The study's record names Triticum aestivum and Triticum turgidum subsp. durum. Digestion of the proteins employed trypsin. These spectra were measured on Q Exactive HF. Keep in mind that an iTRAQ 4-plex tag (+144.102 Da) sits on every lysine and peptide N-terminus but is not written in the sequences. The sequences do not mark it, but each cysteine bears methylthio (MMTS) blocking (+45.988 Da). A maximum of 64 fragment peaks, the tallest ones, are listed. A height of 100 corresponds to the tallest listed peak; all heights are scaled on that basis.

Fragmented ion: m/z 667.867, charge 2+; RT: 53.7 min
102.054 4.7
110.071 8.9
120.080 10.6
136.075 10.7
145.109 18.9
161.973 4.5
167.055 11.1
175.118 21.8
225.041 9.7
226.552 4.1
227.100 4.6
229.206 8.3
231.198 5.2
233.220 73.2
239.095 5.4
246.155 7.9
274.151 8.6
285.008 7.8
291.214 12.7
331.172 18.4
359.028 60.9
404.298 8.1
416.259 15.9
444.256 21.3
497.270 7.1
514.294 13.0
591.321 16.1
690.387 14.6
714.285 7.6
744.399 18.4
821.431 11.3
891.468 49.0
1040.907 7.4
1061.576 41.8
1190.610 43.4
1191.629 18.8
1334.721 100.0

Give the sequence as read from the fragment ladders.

The 2+ precursor ion, m/z 667.867, has neutral mass 1333.719 Da.

Reading from the C-terminal end, the y series starts at water plus a proton (19.018):
y1 175.118: +156.100 = R
y 514.294: +339.176 = a gap (residues unknown)
y 744.399: +230.105 = possibly E + T, or M + V (order not shown)
y 891.468: +147.069 = F
y 1061.576: +170.108 = possibly A + V, or G + L/I (order not shown)
Whole peptide (MH+) minus the last y ion: 273.15 = E with the terminal +144.10

b ions in order from the N-terminus, measured from a proton (1.007):
b1 274.151: +273.144 = E with the terminal +144.10
b2 331.172: +57.021 = G
b3 444.256: +113.084 = L/I
b4 591.321: +147.065 = F
b5 690.387: +99.066 = V
b6 821.431: +131.044 = M

These steps get as far as EGLFVM{339.176}R, leaving the gaps open. Mass does not tell L from I, so L stands for either.

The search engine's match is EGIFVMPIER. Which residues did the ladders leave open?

339.176 Da is PIE, whose residues add up to 339.179.
Whole peptide: calculated 1333.719 Da, measured 1333.719.

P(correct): 0.99
Identified fragments: 1334.72 = precursor | 891.47 = y7 | 1061.58 = y9 | 175.12 = y1 | 444.26 = b3 | 145.11 = intact tag | 331.17 = b2 | 744.40 = y6 | 591.32 = b4 | 416.26 = a3 | 690.39 = b5 | 514.29 = y4 | 821.43 = b6 | 120.08 = Imm-F | 274.15 = b1 | 246.16 = a1 | 497.27 = y4-NH3 | 102.05 = Imm-E